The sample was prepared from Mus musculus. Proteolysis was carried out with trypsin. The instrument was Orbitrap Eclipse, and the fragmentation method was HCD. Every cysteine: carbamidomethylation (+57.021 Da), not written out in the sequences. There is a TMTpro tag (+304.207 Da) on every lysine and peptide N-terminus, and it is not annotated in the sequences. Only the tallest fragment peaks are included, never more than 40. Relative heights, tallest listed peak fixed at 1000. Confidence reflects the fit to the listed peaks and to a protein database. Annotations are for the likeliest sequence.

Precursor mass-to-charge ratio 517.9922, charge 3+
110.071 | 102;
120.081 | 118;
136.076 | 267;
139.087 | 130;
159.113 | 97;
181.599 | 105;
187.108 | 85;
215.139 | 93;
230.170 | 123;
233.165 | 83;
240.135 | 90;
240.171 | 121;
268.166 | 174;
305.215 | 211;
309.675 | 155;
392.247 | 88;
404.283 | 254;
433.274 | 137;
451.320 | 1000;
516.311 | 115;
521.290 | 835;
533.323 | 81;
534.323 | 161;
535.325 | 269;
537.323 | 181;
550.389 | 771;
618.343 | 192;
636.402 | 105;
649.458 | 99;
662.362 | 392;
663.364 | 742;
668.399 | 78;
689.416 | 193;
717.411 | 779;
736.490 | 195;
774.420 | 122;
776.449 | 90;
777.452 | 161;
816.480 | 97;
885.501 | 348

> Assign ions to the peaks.
y1 451.320
y2 550.389
y3 649.458
y4 736.490
b1 392.247
b2 521.290
b3 618.343
b4 717.411
b5 816.480
b6-H2O 885.501
a4 689.416
internal VS-CO 159.113
internal VS 187.108
whole tag 305.215

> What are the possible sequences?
{"SEPVVSVVK": 0.99}

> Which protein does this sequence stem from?
Cytoskeleton-associated protein 2 (Ckap2, Q3V1H1), residues 290 to 298.

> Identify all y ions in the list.
y1, y2, y3 and y4.